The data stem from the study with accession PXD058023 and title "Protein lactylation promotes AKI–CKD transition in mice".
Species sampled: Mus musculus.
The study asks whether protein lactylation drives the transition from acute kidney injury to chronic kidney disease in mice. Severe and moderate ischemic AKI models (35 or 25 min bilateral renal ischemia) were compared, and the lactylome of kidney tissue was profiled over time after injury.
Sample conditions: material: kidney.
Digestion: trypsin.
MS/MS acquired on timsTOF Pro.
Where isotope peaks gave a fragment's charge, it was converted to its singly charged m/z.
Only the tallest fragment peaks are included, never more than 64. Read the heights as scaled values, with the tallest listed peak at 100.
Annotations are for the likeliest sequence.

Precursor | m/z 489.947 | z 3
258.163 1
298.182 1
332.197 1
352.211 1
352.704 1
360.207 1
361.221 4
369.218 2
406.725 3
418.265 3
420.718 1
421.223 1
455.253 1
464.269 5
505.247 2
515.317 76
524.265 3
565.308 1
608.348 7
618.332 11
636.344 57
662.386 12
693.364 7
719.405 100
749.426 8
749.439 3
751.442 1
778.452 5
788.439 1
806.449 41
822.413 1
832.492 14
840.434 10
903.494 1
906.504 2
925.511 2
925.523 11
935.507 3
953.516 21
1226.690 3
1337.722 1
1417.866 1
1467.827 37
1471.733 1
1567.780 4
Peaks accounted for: 418.27 [y3], 515.32 [y4], 258.16 [y4++], 662.39 [y5], 719.41 [y6], 360.21 [y6++], 832.49 [y7], 1226.69 [y11], 636.34 [b6], 749.43 [b7], 806.45 [b8], 953.52 [b9], 1337.72 [y12-NH3], 505.25 [b5-H2O], 618.33 [b6-H2O], 788.44 [b8-H2O], 935.51 [b9-H2O], 608.35 [a6], 778.45 [a8], 925.52 [a9], 1467.83 [p]
Ranking:
1. LQHGSILGFPK[+72.0211]AK	90%
Chemical formula: C68H110N18O18; Monoisotopic mass: 1466.8245 Da; Explained intensity: 88%; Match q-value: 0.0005; Organism: Mus musculus; Neutral mass: 1466.819 Da; Residues the ladder does not order: L1-Q2, H3-I6, K11-K13